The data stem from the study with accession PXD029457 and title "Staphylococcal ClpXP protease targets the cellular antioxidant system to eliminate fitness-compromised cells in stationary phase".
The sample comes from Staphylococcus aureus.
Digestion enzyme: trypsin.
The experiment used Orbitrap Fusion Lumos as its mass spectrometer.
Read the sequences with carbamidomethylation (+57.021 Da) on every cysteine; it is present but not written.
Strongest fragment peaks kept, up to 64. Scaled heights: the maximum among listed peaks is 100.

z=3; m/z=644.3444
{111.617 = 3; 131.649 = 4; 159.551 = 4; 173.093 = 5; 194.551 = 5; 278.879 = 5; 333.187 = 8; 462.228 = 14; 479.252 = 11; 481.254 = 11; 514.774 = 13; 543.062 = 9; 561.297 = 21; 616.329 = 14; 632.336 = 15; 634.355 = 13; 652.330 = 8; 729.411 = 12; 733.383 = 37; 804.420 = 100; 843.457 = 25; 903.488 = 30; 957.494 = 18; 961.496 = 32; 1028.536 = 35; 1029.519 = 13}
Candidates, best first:
  KSTDALLNNAVATAVETGR	firm
Elemental formula: C80H139N25O30
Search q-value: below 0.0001
Species: Staphylococcus aureus
Measured neutral mass: 1930.011 Da
Residues whose order the peaks leave open: K1-L6, T17-R19
Fragment matches: 173.093 [internal-AT], 333.187 [y3], 462.228 [y4], 479.252 [b9²⁺], 514.774 [b10²⁺], 561.297 [y5], 616.329 [b6], 632.336 [y6], 729.411 [b7], 733.383 [y7], 804.420 [y8], 843.457 [b8], 903.488 [y9], 957.494 [b9], 1028.536 [b10]